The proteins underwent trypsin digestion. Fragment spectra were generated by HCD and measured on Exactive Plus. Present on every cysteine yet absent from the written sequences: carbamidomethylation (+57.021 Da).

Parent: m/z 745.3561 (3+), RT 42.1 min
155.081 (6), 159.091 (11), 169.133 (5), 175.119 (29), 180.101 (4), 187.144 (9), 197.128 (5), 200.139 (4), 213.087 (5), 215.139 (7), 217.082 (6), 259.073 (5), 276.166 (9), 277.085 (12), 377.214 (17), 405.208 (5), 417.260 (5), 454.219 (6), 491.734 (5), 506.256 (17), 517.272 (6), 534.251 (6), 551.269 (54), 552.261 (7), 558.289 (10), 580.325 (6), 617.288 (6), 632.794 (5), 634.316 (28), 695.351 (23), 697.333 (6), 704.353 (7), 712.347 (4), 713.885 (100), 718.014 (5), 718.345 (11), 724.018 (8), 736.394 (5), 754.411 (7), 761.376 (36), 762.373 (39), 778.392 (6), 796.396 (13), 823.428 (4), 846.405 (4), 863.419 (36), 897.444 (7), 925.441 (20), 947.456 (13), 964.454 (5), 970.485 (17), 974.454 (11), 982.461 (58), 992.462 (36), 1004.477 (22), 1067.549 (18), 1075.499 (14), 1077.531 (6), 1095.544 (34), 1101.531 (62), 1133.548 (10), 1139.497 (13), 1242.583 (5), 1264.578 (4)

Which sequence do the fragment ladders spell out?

Precursor: m/z 745.3561; charge: 3+; neutral mass: 2233.046 Da.

In the y series, reading runs from the C-terminus and begins at water plus a proton (19.018):
y1 175.119: +156.101 = R
y2 276.166: +101.047 = T
y3 377.214: +101.048 = T
y4 506.256: +129.042 = E
y5 634.316: +128.060 = Q
y6 762.373: +128.057 = Q
y7 863.419: +101.046 = T
y8 992.462: +129.043 = E
y9 1139.497: +147.035 = M(+15.99)
Subtracting the last y ion from MH+: 1094.56 = an open gap

We read the b series from the N-terminus, starting from a proton (1.007):
b ion 417.260: +416.253 = an open gap
b ion 580.325: +163.065 = Y
b ion 695.351: +115.026 = D
b ion 796.396: +101.045 = T
b ion 925.441: +129.045 = E
b ion 982.461: +57.020 = G
b ion 1095.544: +113.083 = L/I
b ion 1242.583: +147.039 = M(+15.99)

What the steps support is <gap 416.253>YDTEGLM[Oxidation]ETQQETTR; they leave the rest open. L = Leu or Ile.

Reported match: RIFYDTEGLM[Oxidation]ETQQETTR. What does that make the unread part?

416.253: RIF, 416.254 by calculation
Total: 2233.032 Da calculated, 2233.046 Da from the precursor.

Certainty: 0.90
Peak assignments:
175.119: y1
276.166: y2
377.214: y3
506.256: y4
634.316: y5
762.373: y6
863.419: y7
992.462: y8
1139.497: y9
417.260: b3
580.325: b4
695.351: b5
796.396: b6
925.441: b7
982.461: b8
491.734: b8^2
1095.544: b9
1242.583: b10
617.288: y5-17
974.454: y8-18
1075.499: y9-64
778.392: b6-18
454.219: b7-18^2
964.454: b8-18
1077.531: b9-18
897.444: a7
1067.549: a9
724.018: precursor-64^3
217.082: internal DT
259.073: internal M[Oxidation]E-18
277.085: internal M[Oxidation]E